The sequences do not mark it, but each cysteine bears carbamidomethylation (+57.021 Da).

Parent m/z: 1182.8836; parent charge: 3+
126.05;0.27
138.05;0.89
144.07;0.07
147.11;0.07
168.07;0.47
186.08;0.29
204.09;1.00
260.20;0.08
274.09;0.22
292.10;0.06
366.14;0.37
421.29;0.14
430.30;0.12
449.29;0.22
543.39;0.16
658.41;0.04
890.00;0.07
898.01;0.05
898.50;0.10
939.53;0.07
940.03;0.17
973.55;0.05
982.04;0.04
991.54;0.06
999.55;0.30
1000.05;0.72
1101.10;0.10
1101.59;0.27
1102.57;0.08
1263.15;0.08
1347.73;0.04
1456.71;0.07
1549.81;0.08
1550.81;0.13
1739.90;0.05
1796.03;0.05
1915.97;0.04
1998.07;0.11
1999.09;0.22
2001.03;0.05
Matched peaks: y_1 = 147.11, y_2 = 260.20, y_4 = 430.30, y_5 = 543.39, y_6 = 658.41, b_4 = 449.29, a_4 = 421.29, HexNAc fragment = 138.05, HexNAc fragment = 144.07, HexNAc-2H2O = 168.07, HexNAc-H2O = 186.08, HexNAc = 204.09, NeuAc-H2O = 274.09, NeuAc = 292.10, HexHexNAc = 366.14, Y0 2+ = 898.01, Y1 2+ = 999.55, Y4 2+ = 1263.15, Y1 = 1998.07, Y1 isotope = 1999.09
Possible sequences:
* VVLHPN[+1751.6242]YSQVDIGLIK, probability 90%
Modifications: an N-glycan of composition HexNAc4Hex4NeuAc1 on N6; Monoisotopic mass: 3545.6282 Da; Precursor error: +0.2 ppm; Protein: Haptoglobin (HP, P00738); Location: 236-251; Protein's organism: Homo sapiens; Neutral mass: 3545.629 Da

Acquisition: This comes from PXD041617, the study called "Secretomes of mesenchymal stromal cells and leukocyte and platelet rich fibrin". Organism of origin: Homo sapiens. Digestion enzyme: trypsin. Acquisition details: instrument LTQ Orbitrap Elite, fragmentation HCD.